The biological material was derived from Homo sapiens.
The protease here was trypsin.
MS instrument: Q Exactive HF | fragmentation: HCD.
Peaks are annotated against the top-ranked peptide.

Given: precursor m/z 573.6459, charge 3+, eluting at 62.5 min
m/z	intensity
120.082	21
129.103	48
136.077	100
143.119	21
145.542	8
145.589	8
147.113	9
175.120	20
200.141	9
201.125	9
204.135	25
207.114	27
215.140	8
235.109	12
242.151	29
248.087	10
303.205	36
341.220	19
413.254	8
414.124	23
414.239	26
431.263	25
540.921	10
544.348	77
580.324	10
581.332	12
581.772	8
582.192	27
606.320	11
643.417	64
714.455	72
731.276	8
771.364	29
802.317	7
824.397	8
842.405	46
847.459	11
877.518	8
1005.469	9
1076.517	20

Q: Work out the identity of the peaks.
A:
ion	m/z
y1	147.11
y2	204.14
y3	303.21
y4	431.26
y5	544.35
y6	643.42
y7	714.46
y8	877.52
b2	200.14
b9	771.36
b10	842.41
b11	1005.47
y1-H2O	129.10
y4-H2O	413.25
y4-NH3	414.24
b3-H2O++	120.08
b10-H2O	824.40
int(AY-CO)	207.11
int(AY)	235.11
int(IQ)	242.15
int(VIQ)	341.22
imm Y	136.08

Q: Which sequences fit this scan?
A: AKGPGGTSDAYAVIQVGK (prob. 0.99)

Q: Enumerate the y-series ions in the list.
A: y1, y2, y3, y4, y5, y6, y7 and y8.